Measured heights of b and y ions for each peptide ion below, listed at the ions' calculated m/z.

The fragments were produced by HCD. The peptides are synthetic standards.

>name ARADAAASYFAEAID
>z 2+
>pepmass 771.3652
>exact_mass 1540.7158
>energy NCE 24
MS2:
228.146, 10 = b2
247.129, 270 = y2
318.166, 70 = y3
414.210, 20 = b4
439.212, 50 = b9(2+)
447.209, 50 = y4
485.247, 30 = b5
512.746, 270 = b10(2+)
518.246, 30 = y5
548.265, 420 = b11(2+)
556.284, 70 = b6
612.786, 1000 = b12(2+)
627.321, 120 = b7
648.304, 850 = b13(2+)
665.314, 30 = y6
704.846, 140 = b14(2+)
714.353, 80 = b8
828.377, 10 = y7
877.416, 200 = b9
1024.485, 170 = b10
1095.522, 120 = b11
1224.564, 170 = b12
1295.601, 390 = b13
$$$$

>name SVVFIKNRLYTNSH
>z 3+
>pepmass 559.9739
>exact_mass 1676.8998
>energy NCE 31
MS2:
156.077, 556 = y1
187.108, 745 = b2
243.109, 122 = y2
286.176, 267 = b3
357.152, 44 = y3
433.245, 78 = b4
445.728, 22 = y7(2+)
458.199, 89 = y4
472.787, 33 = b8(2+)
502.749, 100 = y8(2+)
529.329, 11 = b9(2+)
546.329, 11 = b5
566.797, 411 = y9(2+)
621.263, 44 = y5
623.339, 533 = y10(2+)
696.873, 1000 = y11(2+)
718.406, 22 = b12(2+)
734.347, 22 = y6
746.407, 967 = y12(2+)
761.922, 22 = b13(2+)
890.448, 11 = y7
1004.491, 33 = y8
1132.586, 33 = y9
$$$$

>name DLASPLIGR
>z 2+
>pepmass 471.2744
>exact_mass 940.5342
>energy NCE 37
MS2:
175.119, 180 = y1
229.118, 990 = b2
232.140, 150 = y2
278.184, 220 = y5(2+)
300.155, 220 = b3
321.700, 10 = y6(2+)
345.224, 230 = y3
387.187, 30 = b4
458.309, 200 = y4
555.361, 1000 = y5
642.393, 650 = y6
713.430, 980 = y7
$$$$

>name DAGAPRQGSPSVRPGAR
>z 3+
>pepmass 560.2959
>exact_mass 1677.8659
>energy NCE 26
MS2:
175.119, 600 = y1
187.071, 400 = b2
244.093, 1000 = b3
315.130, 600 = b4
400.230, 600 = y4
556.302, 600 = y11(2+)
640.329, 1000 = b13(2+)
752.884, 1000 = b16(2+)
840.396, 200 = b9
$$$$

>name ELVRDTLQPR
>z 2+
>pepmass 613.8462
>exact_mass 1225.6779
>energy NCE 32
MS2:
175.119, 550 = y1
243.134, 320 = b2
272.172, 670 = y2
400.230, 240 = y3
443.249, 130 = y7(2+)
492.783, 90 = y8(2+)
498.303, 170 = b4
513.314, 140 = y4
549.325, 810 = y9(2+)
714.378, 150 = b6
729.389, 480 = y6
827.462, 330 = b7
955.521, 1000 = b8
1052.573, 170 = b9
$$$$

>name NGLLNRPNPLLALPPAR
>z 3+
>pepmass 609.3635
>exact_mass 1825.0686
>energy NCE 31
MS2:
172.072, 180 = b2
175.119, 50 = y1
220.634, 100 = y4(2+)
285.156, 290 = b3
343.209, 50 = y3
398.240, 40 = b4
440.262, 1000 = y4
488.770, 140 = b9(2+)
545.312, 180 = b10(2+)
553.346, 210 = y5
601.854, 130 = b11(2+)
624.383, 500 = y6
637.372, 80 = b12(2+)
657.904, 30 = y12(2+)
668.384, 40 = b6
714.925, 270 = y13(2+)
737.467, 500 = y7
765.437, 40 = b7
771.467, 690 = y14(2+)
828.009, 90 = y15(2+)
850.551, 20 = y8
856.520, 60 = y16(2+)
879.480, 270 = b8
1089.616, 60 = b10
1158.699, 10 = y11
1273.738, 30 = b12
$$$$

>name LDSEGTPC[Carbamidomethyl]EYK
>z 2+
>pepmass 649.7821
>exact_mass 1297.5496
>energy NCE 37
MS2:
147.113, 70 = y1
229.118, 410 = b2
310.176, 180 = y2
316.150, 80 = b3
348.655, 30 = y5(2+)
439.219, 100 = y3
599.249, 130 = y4
696.302, 1000 = y5
797.350, 80 = y6
854.371, 320 = y7
983.414, 60 = y8
1070.446, 150 = y9
1185.473, 80 = y10
$$$$